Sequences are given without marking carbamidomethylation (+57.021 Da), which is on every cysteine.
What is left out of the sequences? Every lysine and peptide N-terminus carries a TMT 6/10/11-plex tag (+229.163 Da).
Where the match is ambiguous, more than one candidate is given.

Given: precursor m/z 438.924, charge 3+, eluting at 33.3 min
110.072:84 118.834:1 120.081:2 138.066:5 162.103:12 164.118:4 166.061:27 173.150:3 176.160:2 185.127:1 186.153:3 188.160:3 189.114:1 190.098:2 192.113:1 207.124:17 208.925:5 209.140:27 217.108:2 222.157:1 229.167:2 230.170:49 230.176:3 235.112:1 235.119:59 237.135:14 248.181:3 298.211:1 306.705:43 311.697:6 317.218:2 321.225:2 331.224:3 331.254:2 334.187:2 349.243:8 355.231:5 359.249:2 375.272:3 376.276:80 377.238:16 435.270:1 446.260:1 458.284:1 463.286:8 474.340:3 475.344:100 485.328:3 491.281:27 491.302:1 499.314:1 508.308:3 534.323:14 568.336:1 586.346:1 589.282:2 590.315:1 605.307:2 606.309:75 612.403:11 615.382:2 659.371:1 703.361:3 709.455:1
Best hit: FNDPHVK, probability 99%
Theoretical neutral mass: 1313.7498 Da
Protein's organism: Homo sapiens
Measured neutral mass: 1313.750 Da
Stretches of unproven order: none
Interpreted peaks: 376.276: y1, 475.344: y2, 612.403: y3, 306.705: y3 2+, 709.455: y4, 355.231: y4 2+, 377.238: b1, 491.281: b2, 606.309: b3, 703.361: b4, 359.249: y1-NH3, 589.282: b3-NH3, 349.243: a1, 463.286: a2, 207.124: int PH-CO, 209.140: int HV-CO, 235.119: int PH, 237.135: int HV, 334.187: int PHV, 110.072: imm. H, 120.081: imm. F, 230.170: whole tag

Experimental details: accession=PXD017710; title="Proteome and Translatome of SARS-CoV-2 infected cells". organism=Homo sapiens. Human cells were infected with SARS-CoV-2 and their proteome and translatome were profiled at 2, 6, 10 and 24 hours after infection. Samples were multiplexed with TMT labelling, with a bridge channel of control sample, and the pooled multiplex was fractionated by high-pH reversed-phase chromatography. Recorded for this sample: run type: fraction series; material: cells; fraction: 5. Digestion of the proteins employed trypsin. Measured on Q Exactive HF (HCD).